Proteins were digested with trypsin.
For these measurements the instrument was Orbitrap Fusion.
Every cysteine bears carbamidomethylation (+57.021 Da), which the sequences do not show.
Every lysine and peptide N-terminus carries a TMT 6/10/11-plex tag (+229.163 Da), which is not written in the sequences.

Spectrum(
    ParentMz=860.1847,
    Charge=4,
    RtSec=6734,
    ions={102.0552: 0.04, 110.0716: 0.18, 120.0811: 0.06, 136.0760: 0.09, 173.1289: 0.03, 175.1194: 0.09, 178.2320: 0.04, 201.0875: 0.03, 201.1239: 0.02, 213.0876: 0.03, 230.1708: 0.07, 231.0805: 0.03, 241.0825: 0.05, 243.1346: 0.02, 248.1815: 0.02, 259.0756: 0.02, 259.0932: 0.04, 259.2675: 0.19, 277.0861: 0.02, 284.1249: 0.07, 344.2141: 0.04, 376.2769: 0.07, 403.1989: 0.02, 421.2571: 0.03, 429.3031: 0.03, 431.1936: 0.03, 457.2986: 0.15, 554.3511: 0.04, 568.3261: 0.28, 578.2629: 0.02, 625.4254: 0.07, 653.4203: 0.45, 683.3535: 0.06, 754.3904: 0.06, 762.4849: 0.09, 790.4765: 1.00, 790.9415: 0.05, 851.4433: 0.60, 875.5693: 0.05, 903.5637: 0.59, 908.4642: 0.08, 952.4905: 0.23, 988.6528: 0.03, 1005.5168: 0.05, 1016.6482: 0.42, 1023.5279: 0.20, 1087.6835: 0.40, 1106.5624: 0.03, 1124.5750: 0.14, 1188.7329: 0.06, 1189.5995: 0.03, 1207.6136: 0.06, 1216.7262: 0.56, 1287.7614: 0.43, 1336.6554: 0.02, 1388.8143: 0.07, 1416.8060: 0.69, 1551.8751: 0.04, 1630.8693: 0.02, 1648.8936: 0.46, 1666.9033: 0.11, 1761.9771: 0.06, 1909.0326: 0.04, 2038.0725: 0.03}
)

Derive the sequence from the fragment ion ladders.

From precursor m/z 860.1847 and charge 4+, the neutral mass comes to 3436.710 Da.

y series | from C-terminus | start H2O + H+ (19.018):
y1 175.1194: +156.1016 = R
y3 421.2571: +246.1377 = maybe F + V; order not shown
y4 568.3261: +147.0690 = F
y5 683.3535: +115.0274 = D
y6 754.3904: +71.0369 = A
y7 851.4433: +97.0529 = P
y8 952.4905: +101.0472 = T
y9 1023.5279: +71.0374 = A
y10 1124.5750: +101.0471 = T
What remains between the final y ion and the whole peptide (MH+)? 2313.14 = residues left unassigned

b series read N-terminus first; origin at a proton (1.007):
b1 344.2141: +343.2068 = N with the terminal +229.16
b2 457.2986: +113.0845 = L/I
b3 554.3511: +97.0525 = P
b4 653.4203: +99.0692 = V
b5 790.4765: +137.0562 = H
b6 903.5637: +113.0872 = L/I
b7 1016.6482: +113.0845 = L/I
b8 1087.6835: +71.0353 = A
b9 1216.7262: +129.0427 = E
b10 1287.7614: +71.0352 = A
b11 1416.8060: +129.0446 = E
b13 1666.9033: +250.0973 = maybe S + Y; order not shown
b15 1909.0326: +242.1293 = maybe E + L/I; order not shown
b16 2038.0725: +129.0399 = E

The complement of y 1124.5750 lies 276.08 from b 2038.0725: maybe E + M(+15.99); order not shown

So far the sequence reads NLPVHLLAEAE{250.0973}{242.1293}E{276.08}TATPADF{246.1377}R, with masses in place of the unread parts. Any L could be I.

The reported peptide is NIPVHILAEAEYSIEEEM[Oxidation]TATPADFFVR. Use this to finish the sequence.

The gap of 250.0973 is YS, calculated 250.095.
The gap of 242.1293 is IE, calculated 242.127.
The gap of 276.08 is EM[Oxidation], calculated 276.078.
The gap of 246.1377 is FV, calculated 246.137.
The whole peptide comes to 3436.706 Da, against 3436.710 measured.

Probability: 99%
Ions assigned: {"175.1194": "y1+", "421.2571": "y3+", "568.3261": "y4+", "683.3535": "y5+", "754.3904": "y6+", "851.4433": "y7+", "952.4905": "y8+", "1023.5279": "y9+", "1124.5750": "y10+", "344.2141": "b1+", "457.2986": "b2+", "554.3511": "b3+", "653.4203": "b4+", "790.4765": "b5+", "903.5637": "b6+", "1016.6482": "b7+", "1087.6835": "b8+", "1216.7262": "b9+", "1287.7614": "b10+", "1416.8060": "b11+", "1666.9033": "b13+", "1909.0326": "b15+", "2038.0725": "b16+", "1005.5168": "y9-H2O+", "1106.5624": "y10-H2O+", "1207.6136": "y11-CH4SO+", "1336.6554": "y12-CH4SO+", "1648.8936": "b13-H2O+", "1761.9771": "b14-H2O+", "429.3031": "a2+", "625.4254": "a4+", "762.4849": "a5+", "875.5693": "a6+", "988.6528": "a7+", "1188.7329": "a9+", "1388.8143": "a11+", "173.1289": "SI-CO internal", "201.0875": "AE internal", "201.1239": "SI internal", "241.0825": "EE-H2O internal", "243.1346": "IE internal", "259.0756": "EM[Oxidation]-H2O internal", "259.0932": "EE internal", "277.0861": "EM[Oxidation] internal", "284.1249": "PAD internal", "431.1936": "PADF internal", "578.2629": "PADFF internal", "102.0552": "imm E", "110.0716": "imm H", "120.0811": "imm F", "136.0760": "imm Y", "230.1708": "tag ion"}